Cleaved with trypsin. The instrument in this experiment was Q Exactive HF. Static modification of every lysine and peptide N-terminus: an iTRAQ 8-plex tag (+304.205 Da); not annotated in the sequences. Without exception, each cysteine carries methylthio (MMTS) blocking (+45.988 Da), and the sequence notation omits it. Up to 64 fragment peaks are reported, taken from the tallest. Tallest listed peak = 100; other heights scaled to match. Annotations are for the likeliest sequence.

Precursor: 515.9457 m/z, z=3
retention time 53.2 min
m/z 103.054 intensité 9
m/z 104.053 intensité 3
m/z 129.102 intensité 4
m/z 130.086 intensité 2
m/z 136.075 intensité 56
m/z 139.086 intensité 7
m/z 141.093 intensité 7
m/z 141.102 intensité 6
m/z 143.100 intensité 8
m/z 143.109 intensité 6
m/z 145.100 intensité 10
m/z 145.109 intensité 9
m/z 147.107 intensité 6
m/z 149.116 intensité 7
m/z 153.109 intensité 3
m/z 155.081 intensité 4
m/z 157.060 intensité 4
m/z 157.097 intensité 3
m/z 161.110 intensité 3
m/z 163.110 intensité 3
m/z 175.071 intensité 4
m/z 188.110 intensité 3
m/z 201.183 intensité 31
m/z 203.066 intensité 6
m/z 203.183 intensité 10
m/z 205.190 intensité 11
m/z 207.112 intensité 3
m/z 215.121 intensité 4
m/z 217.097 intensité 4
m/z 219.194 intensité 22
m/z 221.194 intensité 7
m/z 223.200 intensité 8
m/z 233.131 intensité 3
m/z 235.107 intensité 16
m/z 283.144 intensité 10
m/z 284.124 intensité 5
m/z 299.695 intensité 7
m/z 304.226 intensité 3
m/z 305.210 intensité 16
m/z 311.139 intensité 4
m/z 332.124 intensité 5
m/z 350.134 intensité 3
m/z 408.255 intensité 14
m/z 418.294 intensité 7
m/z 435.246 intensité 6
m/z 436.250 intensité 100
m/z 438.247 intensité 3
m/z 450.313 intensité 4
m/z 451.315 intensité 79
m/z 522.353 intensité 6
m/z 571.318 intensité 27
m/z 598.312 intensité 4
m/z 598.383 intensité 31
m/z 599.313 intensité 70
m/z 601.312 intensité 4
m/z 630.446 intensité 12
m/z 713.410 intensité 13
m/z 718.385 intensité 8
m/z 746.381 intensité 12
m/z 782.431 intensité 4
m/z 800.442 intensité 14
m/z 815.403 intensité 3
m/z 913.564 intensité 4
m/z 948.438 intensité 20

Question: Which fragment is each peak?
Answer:
m/z 451.315: y1
m/z 598.383: y2
m/z 299.695: y2²⁺
m/z 713.410: y3
m/z 800.442: y4
m/z 436.250: b1
m/z 599.313: b2
m/z 746.381: b3
m/z 948.438: b5
m/z 782.431: y4-H2O
m/z 815.403: b4-H2O
m/z 408.255: a1
m/z 571.318: a2
m/z 718.385: a3
m/z 175.071: internal SD-CO
m/z 203.066: internal SD
m/z 207.112: internal FS-CO
m/z 217.097: internal FS-H2O
m/z 235.107: internal FS
m/z 283.144: internal YF-CO
m/z 311.139: internal YF
m/z 332.124: internal FSD-H2O
m/z 350.134: internal FSD
m/z 104.053: Imm-M
m/z 136.075: Imm-Y
m/z 305.210: whole tag

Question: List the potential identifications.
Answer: MYFSDFK - 99%

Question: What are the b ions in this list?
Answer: b1, b2, b3 and b5.

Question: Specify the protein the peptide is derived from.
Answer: Aminomethyltransferase (CFC21_025505, A0A9R1JBC1), residues 213 to 219 (not unique: other genes encoding it, 3).

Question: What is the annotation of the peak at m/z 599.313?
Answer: That's b2 at m/z 599.313, in other words the first 2 residues (MY), charge 1+.

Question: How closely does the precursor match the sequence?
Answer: Computed m/z 515.9459, giving -0.4 ppm error.